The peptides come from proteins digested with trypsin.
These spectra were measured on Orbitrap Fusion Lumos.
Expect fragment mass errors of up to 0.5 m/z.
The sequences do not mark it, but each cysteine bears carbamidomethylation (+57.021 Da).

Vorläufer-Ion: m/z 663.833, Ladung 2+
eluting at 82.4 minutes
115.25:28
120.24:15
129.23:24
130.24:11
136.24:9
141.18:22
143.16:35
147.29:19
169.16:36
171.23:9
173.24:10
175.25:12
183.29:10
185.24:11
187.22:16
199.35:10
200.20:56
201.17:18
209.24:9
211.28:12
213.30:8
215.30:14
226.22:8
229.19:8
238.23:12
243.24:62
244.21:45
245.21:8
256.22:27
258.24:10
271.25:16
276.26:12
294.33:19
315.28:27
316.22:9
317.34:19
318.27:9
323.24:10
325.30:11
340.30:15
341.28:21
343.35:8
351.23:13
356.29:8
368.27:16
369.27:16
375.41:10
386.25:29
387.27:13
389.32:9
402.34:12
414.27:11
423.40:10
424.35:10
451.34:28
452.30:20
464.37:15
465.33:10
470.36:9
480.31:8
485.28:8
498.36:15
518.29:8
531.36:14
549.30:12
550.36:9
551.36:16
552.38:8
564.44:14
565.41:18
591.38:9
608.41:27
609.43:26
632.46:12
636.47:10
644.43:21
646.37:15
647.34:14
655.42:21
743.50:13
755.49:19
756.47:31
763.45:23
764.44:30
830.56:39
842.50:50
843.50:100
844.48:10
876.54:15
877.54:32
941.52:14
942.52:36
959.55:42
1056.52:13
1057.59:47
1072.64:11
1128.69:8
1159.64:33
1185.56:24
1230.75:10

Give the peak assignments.
a2 (115.25) | imm. F (120.24) | b2 (143.16) | y1 (147.29) | b3 (200.20) | a4 or y2-NH3 (243.24) | b4 (271.25) | y3 (317.34) | b5-H2O (368.27) | b5 (386.25) | y4 (464.37) | b6 (485.28) | y5 (551.36) | y11 2+ (564.44) | y6-NH3 (591.38) | y6 (608.41) | y7 (755.49) | y8 (842.50) | y9 (941.52) | y10 (1056.52)

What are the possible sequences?
AAGADVSFGSFGLK, fairly high

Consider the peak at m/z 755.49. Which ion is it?
m/z 755.49 is due to y7, that is, the last 7 residues (FGSFGLK), charge 1+.